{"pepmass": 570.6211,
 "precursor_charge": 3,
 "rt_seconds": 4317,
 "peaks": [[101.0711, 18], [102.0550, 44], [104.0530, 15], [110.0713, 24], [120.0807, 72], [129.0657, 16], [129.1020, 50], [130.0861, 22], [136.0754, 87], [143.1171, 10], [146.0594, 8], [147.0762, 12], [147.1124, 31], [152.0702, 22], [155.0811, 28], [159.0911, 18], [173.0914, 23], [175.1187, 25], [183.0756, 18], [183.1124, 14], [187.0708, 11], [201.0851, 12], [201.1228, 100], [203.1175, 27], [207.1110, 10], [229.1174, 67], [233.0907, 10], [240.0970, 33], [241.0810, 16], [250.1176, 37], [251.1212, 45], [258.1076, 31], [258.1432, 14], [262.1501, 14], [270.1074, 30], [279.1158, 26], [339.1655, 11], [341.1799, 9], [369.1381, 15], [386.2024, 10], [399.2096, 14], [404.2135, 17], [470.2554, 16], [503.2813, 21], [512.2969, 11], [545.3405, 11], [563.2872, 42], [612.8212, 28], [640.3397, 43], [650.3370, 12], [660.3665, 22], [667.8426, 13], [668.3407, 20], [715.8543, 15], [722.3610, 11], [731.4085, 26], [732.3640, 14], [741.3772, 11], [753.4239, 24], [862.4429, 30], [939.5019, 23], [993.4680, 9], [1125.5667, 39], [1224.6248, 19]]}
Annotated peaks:
  147.1124 y1
  404.2135 y3
  503.2813 y4
  640.3397 y5
  753.4239 y6
  939.5019 y7
  470.2554 y7^2+
  1125.5667 y9
  563.2872 y9^2+
  1224.6248 y10
  612.8212 y10^2+
  741.3772 y12^2+
  229.1174 b2
  129.1020 y1-H2O
  130.0861 y1-NH3
  258.1432 y2-H2O
  386.2024 y3-H2O
  667.8426 y11-H2O^2+
  668.3407 y11-NH3^2+
  732.3640 y12-H2O^2+
  201.1228 a2
  101.0711 immonium Q
  102.0550 immonium E
  110.0713 immonium H
  159.0911 immonium W
Best candidate: VEEQVGEWLHVQEK (0.99)
Modifications: none | Precursor mass error: -0.3 ppm | Cleavages seen: 9 of 13 | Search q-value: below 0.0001 | From protein: Sulfate ABC transporter substrate-binding protein (Mp_4g19280, A0AAF6BBJ3) | Species: Marchantia polymorpha | Precursor neutral mass: 1708.841 Da | Residues the ladder does not order: V1-E2, E3-Q4, G6-E7, Q12-E13

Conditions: Organism of origin: Marchantia polymorpha. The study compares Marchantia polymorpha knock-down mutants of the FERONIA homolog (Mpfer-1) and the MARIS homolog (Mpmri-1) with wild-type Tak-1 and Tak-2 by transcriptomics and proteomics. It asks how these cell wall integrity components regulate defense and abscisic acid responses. Recorded for this sample: run type: fraction series; material: thallus with rhizoids; pooled conditions: Tak-1, Tak-2, Mpfer-1, Mpmri-1; extract: strong cation exchange fractionation; fraction: SCX fraction 8. Proteins were digested with trypsin. Instrument: Q Exactive Plus; fragmentation: HCD.